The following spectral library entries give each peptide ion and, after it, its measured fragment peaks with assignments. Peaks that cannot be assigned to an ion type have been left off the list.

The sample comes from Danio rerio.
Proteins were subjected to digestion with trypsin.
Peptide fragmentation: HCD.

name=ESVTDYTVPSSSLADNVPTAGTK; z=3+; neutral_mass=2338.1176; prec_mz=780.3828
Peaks
173.129|55 "internal-VT-CO"
185.093|88 "internal-PS"
199.072|86 "b2-H2O"
201.125|42 "internal-VT"
217.083|64 "b2"
252.136|48 "internal-PTA-H2O"
254.114|120 "internal-PSS-H2O"
270.146|60 "internal-PTA"
272.126|40 "internal-PSS"
298.140|108 "b3-H2O"
305.183|63 "y3"
316.151|44 "b3"
359.157|50 "internal-PSSS"
362.137|77 "internal-TDY-H2O"
376.220|113 "y4"
380.146|56 "internal-TDY"
399.188|85 "b4-H2O"
428.215|44 "internal-PTAGT"
477.267|52 "y5"
514.215|63 "b5-H2O"
532.227|42 "b5"
543.281|45 "internal-PSSSLA"
556.312|62 "y6-H2O"
574.321|999 "y6"
673.388|110 "y7"
722.871|126 "y15 2+"
778.327|150 "b7-H2O"
787.435|161 "y8"
877.399|129 "b8-H2O"
895.405|57 "b8"
902.462|325 "y9"
956.473|46 "y10-NH3"
973.498|430 "y10"
1086.581|69 "y11"
1173.613|44 "y12"
1260.656|69 "y13"
1347.679|69 "y14"
1444.734|104 "y15"
END
How sure: 99%

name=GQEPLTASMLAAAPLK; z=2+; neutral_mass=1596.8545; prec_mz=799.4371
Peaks
169.061|505 "b2-NH3"
183.150|500 "internal-PL-CO"
186.088|999 "b2"
187.144|44 "internal-LT-CO"
197.129|46 "internal-LT-H2O"
209.093|42 "internal-EP-H2O"
211.145|305 "internal-PL"
215.140|47 "internal-LT"
227.103|46 "internal-EP"
260.198|57 "y2"
294.182|137 "internal-PLT-H2O"
298.104|164 "b3-NH3"
312.193|195 "internal-PLT"
315.131|209 "b3"
339.240|40 "y3-H2O"
357.250|715 "y3"
383.230|70 "internal-PLTA"
395.157|60 "b4-NH3"
428.288|300 "y4"
470.263|50 "internal-PLTAS"
499.325|197 "y5"
570.362|228 "y6"
601.302|70 "internal-PLTASM"
633.369|169 "y13-H2O 2+"
642.376|139 "y13 2+"
683.447|192 "y7"
814.489|184 "y8"
901.519|519 "y9"
972.557|494 "y10"
1055.591|45 "y11-H2O"
1073.605|784 "y11"
1186.689|233 "y12"
1283.743|826 "y13"
1394.769|38 "y14-H2O"
1412.788|106 "y14"
END
How sure: 99%

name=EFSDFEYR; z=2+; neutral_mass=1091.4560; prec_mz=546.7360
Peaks
120.081|909 "immonium F"
136.076|547 "immonium Y"
158.093|86 "y1-NH3"
175.072|69 "internal-SD-CO"
175.119|312 "y1"
203.067|121 "internal-SD"
207.113|46 "internal-FS-CO"
235.108|82 "internal-FS"
249.124|716 "a2"
259.108|210 "b2-H2O"
277.119|103 "b2"
321.156|136 "y2-NH3"
338.183|596 "y2"
346.141|96 "b3-H2O"
350.136|42 "internal-FSD"
449.213|54 "y3-H2O"
461.168|66 "b4-H2O"
467.226|351 "y3"
479.179|37 "b4"
596.285|32 "y4-H2O"
597.267|36 "y4-NH3"
614.295|767 "y4"
711.308|37 "y5-H2O"
729.322|424 "y5"
798.344|83 "y6-H2O"
816.354|999 "y6"
963.421|55 "y7"
END
How sure: 99%

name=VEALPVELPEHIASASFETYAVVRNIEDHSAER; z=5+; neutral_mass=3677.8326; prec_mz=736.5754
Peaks
300.156|999 "b3"
314.172|56 "internal-EAL"
326.172|300 "internal-PVE"
364.162|53 "internal-PEH"
385.245|121 "a4"
413.241|71 "b4"
439.256|142 "internal-LPVE"
477.246|86 "internal-LPEH"
587.299|41 "y15 3+"
599.291|335 "y5"
654.331|88 "y11-H2O 2+"
663.336|45 "y11 2+"
665.350|82 "internal-PVELPE"
708.346|48 "y18 3+"
712.867|133 "y12 2+"
748.387|164 "y13 2+"
829.916|206 "y14 2+"
868.093|69 "y23 3+"
868.429|153 "y23 3+ isotope"
880.443|278 "y15 2+"
943.462|226 "y25 3+"
944.963|185 "y16 2+"
1018.501|288 "y17 2+"
1024.176|146 "y27 3+"
1053.511|40 "y18-NH3 2+"
1057.195|121 "y28 3+"
1062.014|222 "y18 2+"
1097.532|133 "y19 2+"
1132.542|42 "y20-NH3 2+"
1141.049|293 "y20 2+"
1167.567|52 "y21-H2O 2+"
1176.565|584 "y21 2+"
1233.112|134 "y22 2+"
1233.615|232 "y22 2+ isotope"
1301.637|48 "y23 2+"
1302.148|94 "y23 2+ isotope"
1414.691|78 "y25 2+"
END
How sure: 99%

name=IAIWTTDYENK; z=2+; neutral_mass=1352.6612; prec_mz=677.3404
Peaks
147.113|153 "y1"
157.134|576 "a2"
159.092|413 "immonium W"
185.093|78 "internal-TT-H2O"
185.129|999 "b2"
203.103|63 "internal-TT"
217.082|92 "internal-TD"
244.130|52 "y2-NH3"
261.156|237 "y2"
272.176|144 "internal-IW-CO"
298.214|128 "b3"
300.172|127 "internal-IW"
371.206|54 "internal-AIW"
372.191|88 "y3-H2O"
390.201|111 "y3"
408.142|53 "internal-DYE"
484.292|61 "b4"
504.211|55 "internal-WTTD"
553.263|246 "y4"
668.289|132 "y5"
769.338|326 "y6"
870.386|749 "y7"
1038.454|81 "y8-H2O"
1056.471|635 "y8"
1169.551|168 "y9"
1240.591|127 "y10"
END
How sure: 99%